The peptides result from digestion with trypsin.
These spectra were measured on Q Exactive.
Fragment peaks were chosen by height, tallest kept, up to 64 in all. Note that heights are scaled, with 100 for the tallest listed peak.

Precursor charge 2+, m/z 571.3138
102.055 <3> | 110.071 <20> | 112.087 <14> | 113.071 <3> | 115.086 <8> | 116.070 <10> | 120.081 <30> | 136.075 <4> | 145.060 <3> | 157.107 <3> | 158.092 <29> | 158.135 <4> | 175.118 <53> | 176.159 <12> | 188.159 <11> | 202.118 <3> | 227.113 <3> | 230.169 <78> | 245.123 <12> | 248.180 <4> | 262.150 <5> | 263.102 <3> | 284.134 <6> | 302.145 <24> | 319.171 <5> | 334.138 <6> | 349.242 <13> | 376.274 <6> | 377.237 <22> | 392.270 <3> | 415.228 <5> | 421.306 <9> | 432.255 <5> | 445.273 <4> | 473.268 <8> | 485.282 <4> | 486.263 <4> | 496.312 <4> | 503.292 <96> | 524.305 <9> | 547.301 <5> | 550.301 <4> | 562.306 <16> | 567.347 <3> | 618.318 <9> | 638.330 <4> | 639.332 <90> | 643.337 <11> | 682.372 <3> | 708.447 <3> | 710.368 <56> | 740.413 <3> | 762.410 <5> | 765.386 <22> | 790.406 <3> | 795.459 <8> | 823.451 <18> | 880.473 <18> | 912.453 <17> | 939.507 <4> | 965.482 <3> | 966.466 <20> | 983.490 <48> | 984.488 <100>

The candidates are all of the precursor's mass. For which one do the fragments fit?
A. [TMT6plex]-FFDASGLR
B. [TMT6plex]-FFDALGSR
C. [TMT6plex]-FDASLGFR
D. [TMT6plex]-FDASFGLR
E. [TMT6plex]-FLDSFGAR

B, i.e. [TMT6plex]-FFDALGSR. Matched b and y ions: 9 for A, 13 for B, 3 for C, 3 for D and 3 for E.

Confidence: confident, 99%
Interpreted peaks: 112.087 imm(R-NH3), 120.081 imm(F), 145.060 int(GS), 157.107 y1-H2O+, 158.092 y1-NH3+, 175.118 y1+, 230.169 tag ion, 245.123 y2-NH3+, 262.150 y2+, 263.102 int(FD), 302.145 y3-NH3+, 319.171 y3+, 334.138 int(FDA), 349.242 a1+, 377.237 b1+, 415.228 y4-NH3+, 432.255 y4+, 485.282 y5-H2O+, 486.263 y5-NH3+, 496.312 a2+, 503.292 y5+, 524.305 b2+, 562.306 parent-H2O++, 618.318 y6+, 639.332 b3+, 682.372 a4+, 710.368 b4+, 765.386 y7+, 795.459 a5+, 823.451 b5+, 880.473 b6+